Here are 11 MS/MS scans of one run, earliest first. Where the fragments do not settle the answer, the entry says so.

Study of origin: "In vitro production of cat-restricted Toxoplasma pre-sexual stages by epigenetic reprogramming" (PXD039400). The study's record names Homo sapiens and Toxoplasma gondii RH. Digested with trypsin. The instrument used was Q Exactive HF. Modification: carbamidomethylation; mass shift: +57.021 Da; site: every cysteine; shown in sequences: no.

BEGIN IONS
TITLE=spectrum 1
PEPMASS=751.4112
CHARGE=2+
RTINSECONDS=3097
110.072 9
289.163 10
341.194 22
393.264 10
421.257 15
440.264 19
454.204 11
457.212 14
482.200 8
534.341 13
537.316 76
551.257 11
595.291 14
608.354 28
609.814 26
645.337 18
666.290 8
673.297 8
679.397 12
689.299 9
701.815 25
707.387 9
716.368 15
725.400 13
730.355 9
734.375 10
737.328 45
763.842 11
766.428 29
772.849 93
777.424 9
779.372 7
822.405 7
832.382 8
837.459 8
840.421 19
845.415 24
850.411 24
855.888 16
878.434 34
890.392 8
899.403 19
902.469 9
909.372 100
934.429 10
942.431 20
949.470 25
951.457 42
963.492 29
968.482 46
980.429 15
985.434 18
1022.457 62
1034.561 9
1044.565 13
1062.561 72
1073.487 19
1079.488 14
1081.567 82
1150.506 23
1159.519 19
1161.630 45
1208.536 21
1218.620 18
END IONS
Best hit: LVAHLQDEGVVHGK, probability 99%
Modified residues: none | Intensity explained: 36% | Cleavages seen: 9 of 13 | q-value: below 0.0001
Interpreted peaks:
| m/z | ion |
|---|---|
| 110.07 | imm(H) |
| 341.19 | y3 |
| 393.26 | a4 |
| 421.26 | b4 |
| 440.26 | y4 |
| 534.34 | b5 |
| 609.81 | y11++ |
| 645.34 | y12++ |
| 707.39 | y7-H2O |
| 725.40 | y7 |
| 777.42 | b7 |
| 822.41 | y8-H2O |
| 840.42 | y8 |
| 951.46 | y9-NH3 |
| 963.49 | b9 |
| 968.48 | y9 |
| 1034.56 | a10 |
| 1062.56 | b10 |
| 1081.57 | y10 |
| 1161.63 | b11 |
| 1218.62 | y11 |
Apparently also in the isolation window: HGEVHASFDVEHGAAPSSSSSSASAAPPPAR, charge 4, m/z 750.85; its peaks: y5 537.32, y6 608.35, y8 766.43, y9 837.46, b9 980.43, b10 1079.49, b11 1208.54

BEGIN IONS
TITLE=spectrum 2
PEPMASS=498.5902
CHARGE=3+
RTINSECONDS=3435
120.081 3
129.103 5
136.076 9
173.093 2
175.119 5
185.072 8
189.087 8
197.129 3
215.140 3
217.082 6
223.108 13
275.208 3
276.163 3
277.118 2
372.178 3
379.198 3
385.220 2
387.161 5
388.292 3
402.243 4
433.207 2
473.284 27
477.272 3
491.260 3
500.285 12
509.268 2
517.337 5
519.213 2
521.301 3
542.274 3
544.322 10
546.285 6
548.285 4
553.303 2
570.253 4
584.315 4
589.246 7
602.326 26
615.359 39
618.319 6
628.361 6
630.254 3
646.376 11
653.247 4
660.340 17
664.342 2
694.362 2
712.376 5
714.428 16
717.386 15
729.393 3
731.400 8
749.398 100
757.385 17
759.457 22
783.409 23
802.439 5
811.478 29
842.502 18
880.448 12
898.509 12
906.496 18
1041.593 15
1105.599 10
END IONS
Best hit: SETAAQM[+15.9949]LEEIKK, probability 99%
Modified residues: oxidation on M7 | Intensity explained: 22% | Cleavages seen: 8 of 12 | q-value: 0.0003
Interpreted peaks:
| m/z | ion |
|---|---|
| 129.10 | y1-H2O |
| 189.09 | a2 |
| 217.08 | b2 |
| 275.21 | y2 |
| 388.29 | y3 |
| 509.27 | y8-NH3++ |
| 517.34 | y4 |
| 521.30 | y9-CH4SO++ |
| 553.30 | y9++ |
| 570.25 | b6-H2O |
| 628.36 | y5-H2O |
| 646.38 | y5 |
| 759.46 | y6 |
| 842.50 | y7-CH4SO |
| 906.50 | y7 |
| 1041.59 | y9-CH4SO |
| 1105.60 | y9 |

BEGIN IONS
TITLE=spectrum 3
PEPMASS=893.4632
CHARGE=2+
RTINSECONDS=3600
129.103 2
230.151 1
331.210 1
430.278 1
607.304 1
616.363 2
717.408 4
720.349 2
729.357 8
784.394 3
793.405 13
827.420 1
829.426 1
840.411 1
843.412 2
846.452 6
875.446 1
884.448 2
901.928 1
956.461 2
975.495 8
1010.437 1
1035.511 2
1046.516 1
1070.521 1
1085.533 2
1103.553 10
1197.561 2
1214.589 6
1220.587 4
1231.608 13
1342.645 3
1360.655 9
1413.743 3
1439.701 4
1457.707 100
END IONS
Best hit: VTKPEQQEETWVVGR, probability 99%
Modified residues: none | Intensity explained: 88% | Cleavages seen: 11 of 14 | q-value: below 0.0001
Interpreted peaks:
| m/z | ion |
|---|---|
| 230.15 | int TK |
| 331.21 | y3 |
| 430.28 | y4 |
| 607.30 | y10-H2O++ |
| 616.36 | y5 |
| 717.41 | y6 |
| 720.35 | y12-H2O++ |
| 729.36 | y12++ |
| 784.39 | y13-H2O++ |
| 793.41 | y13++ |
| 829.43 | y7-NH3 |
| 846.45 | y7 |
| 975.50 | y8 |
| 1085.53 | y9-H2O |
| 1103.55 | y9 |
| 1214.59 | y10-NH3 |
| 1231.61 | y10 |
| 1342.65 | y11-H2O |
| 1360.66 | y11 |
| 1439.70 | y12-H2O |
| 1457.71 | y12 |

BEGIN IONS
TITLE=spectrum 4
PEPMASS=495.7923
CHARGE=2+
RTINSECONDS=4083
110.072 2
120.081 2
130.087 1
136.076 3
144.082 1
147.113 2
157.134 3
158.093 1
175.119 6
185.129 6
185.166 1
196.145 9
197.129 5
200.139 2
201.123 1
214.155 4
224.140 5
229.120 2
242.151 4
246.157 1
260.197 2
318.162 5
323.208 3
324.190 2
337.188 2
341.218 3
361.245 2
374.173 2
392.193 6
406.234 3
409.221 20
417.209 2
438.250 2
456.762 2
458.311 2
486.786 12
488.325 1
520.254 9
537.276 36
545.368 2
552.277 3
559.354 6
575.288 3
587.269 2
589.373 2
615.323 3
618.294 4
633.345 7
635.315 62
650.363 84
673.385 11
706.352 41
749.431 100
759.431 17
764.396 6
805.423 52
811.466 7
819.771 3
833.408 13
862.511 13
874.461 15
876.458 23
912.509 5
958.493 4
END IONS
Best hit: QLVLQYAR, probability 99%
Modified residues: none | Intensity explained: 47% | Cleavages seen: 7 of 7 | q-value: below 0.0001
Interpreted peaks:
| m/z | ion |
|---|---|
| 136.08 | imm(Y) |
| 158.09 | y1-NH3 |
| 175.12 | y1 |
| 214.16 | a2 |
| 224.14 | b2-H2O |
| 242.15 | b2 |
| 246.16 | y2 |
| 323.21 | b3-H2O |
| 324.19 | b3-NH3 |
| 341.22 | b3 |
| 392.19 | y3-NH3 |
| 409.22 | y3 |
| 486.79 | precursor-H2O++ |
| 520.25 | y4-NH3 |
| 537.28 | y4 |
| 650.36 | y5 |
| 749.43 | y6 |
| 862.51 | y7 |

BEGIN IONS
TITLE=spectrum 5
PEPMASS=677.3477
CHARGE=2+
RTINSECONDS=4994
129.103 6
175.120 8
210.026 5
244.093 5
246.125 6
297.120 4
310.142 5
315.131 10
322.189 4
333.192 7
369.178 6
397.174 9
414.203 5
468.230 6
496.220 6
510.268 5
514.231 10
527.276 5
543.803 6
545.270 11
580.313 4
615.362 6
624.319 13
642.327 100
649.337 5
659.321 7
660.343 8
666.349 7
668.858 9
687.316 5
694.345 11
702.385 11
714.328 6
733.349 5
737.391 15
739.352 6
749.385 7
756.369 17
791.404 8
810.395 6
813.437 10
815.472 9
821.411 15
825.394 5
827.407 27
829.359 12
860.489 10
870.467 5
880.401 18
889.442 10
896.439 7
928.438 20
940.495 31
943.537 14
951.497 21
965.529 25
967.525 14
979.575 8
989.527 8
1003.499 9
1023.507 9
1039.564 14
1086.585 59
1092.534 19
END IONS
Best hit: QDAVLANPPDWK, probability 99%
Modified residues: none | Intensity explained: 42% | Cleavages seen: 8 of 11 | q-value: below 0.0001
Interpreted peaks:
| m/z | ion |
|---|---|
| 129.10 | y1-H2O |
| 244.09 | b2 |
| 297.12 | b3-H2O |
| 310.14 | int PPD |
| 315.13 | b3 |
| 333.19 | y2 |
| 397.17 | b4-NH3 |
| 414.20 | b4 |
| 496.22 | int PPDW |
| 527.28 | b5 |
| 545.27 | y4 |
| 580.31 | b6-H2O |
| 624.32 | y5-H2O |
| 642.33 | y5 |
| 694.35 | b7-H2O |
| 739.35 | y6-NH3 |
| 756.37 | y6 |
| 791.40 | b8-H2O |
| 827.41 | y7 |
| 889.44 | b9-NH3 |
| 940.50 | y8 |
| 1003.50 | b10-H2O |
| 1039.56 | y9 |

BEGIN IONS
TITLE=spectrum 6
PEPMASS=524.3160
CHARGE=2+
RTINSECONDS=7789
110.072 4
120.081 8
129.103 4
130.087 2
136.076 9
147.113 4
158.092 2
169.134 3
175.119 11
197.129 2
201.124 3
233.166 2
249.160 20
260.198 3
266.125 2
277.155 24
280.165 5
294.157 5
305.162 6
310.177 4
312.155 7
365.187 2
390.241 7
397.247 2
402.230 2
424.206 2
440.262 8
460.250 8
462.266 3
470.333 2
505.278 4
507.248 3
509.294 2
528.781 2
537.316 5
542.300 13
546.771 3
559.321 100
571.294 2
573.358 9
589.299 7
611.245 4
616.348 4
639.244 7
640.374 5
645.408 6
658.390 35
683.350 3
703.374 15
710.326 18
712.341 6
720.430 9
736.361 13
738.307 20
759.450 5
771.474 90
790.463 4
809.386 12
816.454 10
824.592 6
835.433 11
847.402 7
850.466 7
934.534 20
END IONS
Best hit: LYLVPSLSR, probability 99%
Modified residues: none | Intensity explained: 56% | Cleavages seen: 6 of 8 | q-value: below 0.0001
Interpreted peaks:
| m/z | ion |
|---|---|
| 136.08 | imm(Y) |
| 158.09 | y1-NH3 |
| 169.13 | int VP-CO |
| 175.12 | y1 |
| 197.13 | int VP |
| 201.12 | int SL |
| 249.16 | a2 |
| 277.16 | b2 |
| 280.17 | y5++ |
| 390.24 | b3 |
| 397.25 | int LVPS |
| 462.27 | y4 |
| 542.30 | y5-NH3 |
| 559.32 | y5 |
| 640.37 | y6-H2O |
| 658.39 | y6 |
| 771.47 | y7 |
| 934.53 | y8 |

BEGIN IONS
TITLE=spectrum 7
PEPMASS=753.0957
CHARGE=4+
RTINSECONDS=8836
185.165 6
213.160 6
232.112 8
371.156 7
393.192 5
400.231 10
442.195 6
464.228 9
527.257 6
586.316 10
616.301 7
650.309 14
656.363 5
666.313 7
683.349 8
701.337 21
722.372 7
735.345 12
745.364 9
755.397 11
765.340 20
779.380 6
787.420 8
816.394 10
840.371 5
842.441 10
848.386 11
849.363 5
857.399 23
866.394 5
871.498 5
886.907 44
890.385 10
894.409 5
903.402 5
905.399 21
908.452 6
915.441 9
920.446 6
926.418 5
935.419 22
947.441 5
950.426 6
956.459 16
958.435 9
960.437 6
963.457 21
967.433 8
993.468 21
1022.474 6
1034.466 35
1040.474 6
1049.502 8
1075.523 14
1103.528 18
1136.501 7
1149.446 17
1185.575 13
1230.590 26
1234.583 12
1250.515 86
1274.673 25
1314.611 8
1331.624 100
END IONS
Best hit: LGKEEVCFLGPDEHTGTGGLM[+15.9949]DWAAM[+15.9949]R, probability 90%
Modified residues: oxidation on M21 and oxidation on M26 | Intensity explained: 16% | Cleavages seen: 9 of 26 | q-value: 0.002
Interpreted peaks:
| m/z | ion |
|---|---|
| 393.19 | y3 |
| 400.23 | y4-CH4SO |
| 464.23 | y4 |
| 650.31 | y5 |
| 656.36 | b6 |
| 701.34 | y6-CH4SO |
| 765.34 | y6 |
| 816.39 | b7 |
| 848.39 | b15-NH3++ |
| 890.39 | y16++ |
| 963.46 | b8 |
| 1049.50 | b20++ |

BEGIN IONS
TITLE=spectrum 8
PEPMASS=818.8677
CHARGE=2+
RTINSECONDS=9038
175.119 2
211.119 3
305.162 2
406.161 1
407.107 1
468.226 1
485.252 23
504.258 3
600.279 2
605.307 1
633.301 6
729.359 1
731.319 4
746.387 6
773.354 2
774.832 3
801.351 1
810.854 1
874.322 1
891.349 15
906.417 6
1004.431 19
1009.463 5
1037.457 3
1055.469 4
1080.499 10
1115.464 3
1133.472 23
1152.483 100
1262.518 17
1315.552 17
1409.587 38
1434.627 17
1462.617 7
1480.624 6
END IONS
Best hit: ARFEELCMDYFR, probability 99%
Modified residues: only the fixed ones | Intensity explained: 93% | Cleavages seen: 10 of 11 | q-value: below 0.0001
Interpreted peaks:
| m/z | ion |
|---|---|
| 175.12 | y1 |
| 211.12 | b2-NH3 |
| 305.16 | y2-NH3 |
| 406.16 | int FEE |
| 407.11 | int CMD |
| 468.23 | y3-NH3 |
| 485.25 | y3 |
| 504.26 | b4 |
| 600.28 | y4 |
| 605.31 | a5 |
| 633.30 | b5 |
| 729.36 | b6-NH3 |
| 731.32 | y5 |
| 746.39 | b6 |
| 774.83 | y11-NH3++ |
| 874.32 | y6-NH3 |
| 891.35 | y6 |
| 906.42 | b7 |
| 1004.43 | y7 |
| 1009.46 | a8 |
| 1037.46 | b8 |
| 1115.46 | y8-H2O |
| 1133.47 | y8 |
| 1152.48 | b9 |
| 1262.52 | y9 |
| 1315.55 | b10 |
| 1409.59 | y10 |
| 1434.63 | a11 |
| 1462.62 | b11 |

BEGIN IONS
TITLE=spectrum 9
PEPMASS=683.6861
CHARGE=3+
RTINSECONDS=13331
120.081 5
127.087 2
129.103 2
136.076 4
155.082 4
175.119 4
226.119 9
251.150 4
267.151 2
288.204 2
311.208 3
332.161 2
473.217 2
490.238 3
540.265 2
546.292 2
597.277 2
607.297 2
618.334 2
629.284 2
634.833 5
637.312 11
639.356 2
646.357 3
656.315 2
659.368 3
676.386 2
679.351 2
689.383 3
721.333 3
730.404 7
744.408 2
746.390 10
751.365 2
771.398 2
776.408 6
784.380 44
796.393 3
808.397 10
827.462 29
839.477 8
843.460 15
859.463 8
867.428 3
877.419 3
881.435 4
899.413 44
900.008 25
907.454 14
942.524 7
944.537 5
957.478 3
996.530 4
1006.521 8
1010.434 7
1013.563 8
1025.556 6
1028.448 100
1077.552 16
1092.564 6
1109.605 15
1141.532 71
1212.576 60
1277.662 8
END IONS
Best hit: YSVFFQSLAVVEQEM[+15.9949]KK, probability 90%
Modified residues: oxidation on M15 | Intensity explained: 16% | Cleavages seen: 6 of 16 | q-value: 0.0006
Interpreted peaks:
| m/z | ion |
|---|---|
| 120.08 | imm(F) |
| 129.10 | y1-H2O |
| 136.08 | imm(Y) |
| 332.16 | b3-H2O |
| 679.35 | y5 |
| 808.40 | y6 |
| 843.46 | y7-CH4SO |
| 907.45 | y7 |
| 942.52 | y8-CH4SO |
| 1006.52 | y8 |
| 1013.56 | y9-CH4SO |
| 1077.55 | y9 |
| 1277.66 | y11 |
Apparently also in the isolation window: GPALEDFFWER, charge 2, m/z 683.83; its peaks: b2 155.08, y1 175.12, b3 226.12, y3 490.24, y4 637.31, y5 784.38, y7 1028.45, y8 1141.53

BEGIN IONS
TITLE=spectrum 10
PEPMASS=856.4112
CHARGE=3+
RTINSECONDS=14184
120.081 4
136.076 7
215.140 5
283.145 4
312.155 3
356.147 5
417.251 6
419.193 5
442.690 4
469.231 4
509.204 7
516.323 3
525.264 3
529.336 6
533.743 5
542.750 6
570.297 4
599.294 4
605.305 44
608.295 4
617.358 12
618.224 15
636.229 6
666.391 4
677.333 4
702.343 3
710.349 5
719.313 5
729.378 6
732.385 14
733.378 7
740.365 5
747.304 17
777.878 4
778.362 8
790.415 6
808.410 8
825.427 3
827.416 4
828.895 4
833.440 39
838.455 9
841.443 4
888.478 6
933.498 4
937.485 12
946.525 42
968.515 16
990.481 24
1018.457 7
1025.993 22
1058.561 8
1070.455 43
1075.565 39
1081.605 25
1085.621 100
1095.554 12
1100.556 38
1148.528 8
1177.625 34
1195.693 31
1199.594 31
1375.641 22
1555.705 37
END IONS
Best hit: GGLSAMAGGLGGFFNQERPDPGEFR, probability 60%
Interpreted peaks:
| m/z | ion |
|---|---|
| 120.08 | imm(F) |
| 605.31 | y5 |
| 990.48 | y18++ |
| 1025.99 | y19++ |

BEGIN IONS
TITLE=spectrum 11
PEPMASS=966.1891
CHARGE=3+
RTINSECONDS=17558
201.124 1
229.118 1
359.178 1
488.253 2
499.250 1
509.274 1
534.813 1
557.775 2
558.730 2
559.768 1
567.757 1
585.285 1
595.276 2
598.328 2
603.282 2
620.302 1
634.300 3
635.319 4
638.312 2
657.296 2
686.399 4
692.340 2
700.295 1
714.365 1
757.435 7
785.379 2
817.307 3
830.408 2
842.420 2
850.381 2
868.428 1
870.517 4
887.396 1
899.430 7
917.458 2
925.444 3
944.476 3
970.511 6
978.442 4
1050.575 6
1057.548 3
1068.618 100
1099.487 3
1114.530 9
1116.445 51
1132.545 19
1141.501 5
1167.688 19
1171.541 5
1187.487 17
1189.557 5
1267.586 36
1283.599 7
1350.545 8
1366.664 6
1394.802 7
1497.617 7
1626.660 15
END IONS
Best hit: M[+15.9949]VGALFGPGAGSAPSSVGAVVPTLAANLAAAR, probability 90%
Modified residues: oxidation on M1 | Intensity explained: 44% | Cleavages seen: 11 of 31 | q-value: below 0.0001
Interpreted peaks:
| m/z | ion |
|---|---|
| 488.25 | b5 |
| 499.25 | int PSSVGA |
| 534.81 | y11++ |
| 598.33 | y6-NH3 |
| 635.32 | b6 |
| 686.40 | y7 |
| 692.34 | b7 |
| 757.44 | y8 |
| 870.52 | y9 |
| 917.46 | b10 |
| 1068.62 | y11 |
| 1114.53 | b13-H2O |
| 1132.55 | b13 |
| 1167.69 | y12 |
| 1394.80 | y15 |